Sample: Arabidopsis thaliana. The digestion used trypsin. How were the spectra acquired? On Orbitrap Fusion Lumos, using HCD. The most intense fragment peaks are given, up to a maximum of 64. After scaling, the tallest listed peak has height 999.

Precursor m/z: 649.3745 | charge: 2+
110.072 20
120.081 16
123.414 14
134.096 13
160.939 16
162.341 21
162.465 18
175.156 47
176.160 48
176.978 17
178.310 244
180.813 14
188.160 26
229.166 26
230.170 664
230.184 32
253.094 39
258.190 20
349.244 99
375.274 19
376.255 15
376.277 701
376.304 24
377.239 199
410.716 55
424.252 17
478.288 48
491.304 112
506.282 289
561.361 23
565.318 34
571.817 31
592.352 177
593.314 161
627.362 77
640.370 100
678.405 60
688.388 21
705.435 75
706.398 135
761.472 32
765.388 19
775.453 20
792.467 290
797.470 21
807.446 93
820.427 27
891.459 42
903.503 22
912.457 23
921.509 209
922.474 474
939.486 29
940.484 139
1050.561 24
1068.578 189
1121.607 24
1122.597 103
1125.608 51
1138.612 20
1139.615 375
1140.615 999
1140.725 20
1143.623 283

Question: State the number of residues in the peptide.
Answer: The peptide is 7 residues long.

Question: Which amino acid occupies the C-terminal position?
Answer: Lysine, symbol K.

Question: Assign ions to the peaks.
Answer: [(376.277, "y1 +K(tmt)"), (491.304, "y2 +D"), (592.352, "y3 +T"), (705.435, "y4 +L"), (792.467, "y5 +S"), (921.509, "y6 +E"), (377.239, "b1 +(tmt)-F"), (506.282, "b2 +E"), (593.314, "b3 +S"), (706.398, "b4 +L"), (807.446, "b5 +T"), (922.474, "b6 +D"), (903.503, "y6-H2O"), (688.388, "b4-H2O"), (349.244, "a1"), (478.288, "a2"), (565.318, "a3"), (678.405, "a4"), (640.370, "precursor-H2O^2"), (120.081, "F immonium"), (230.170, "whole tag")]

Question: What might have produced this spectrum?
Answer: (tmt)-FESLTDK(tmt)
Assignment confidence: 99%

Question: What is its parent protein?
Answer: Heat shock protein 90-1 (HSP90-1, P27323), residues 48 to 54 (other genes whose proteins hold it: 15).

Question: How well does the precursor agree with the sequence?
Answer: From the calculated m/z, 649.3738, an error of +1.0 ppm follows.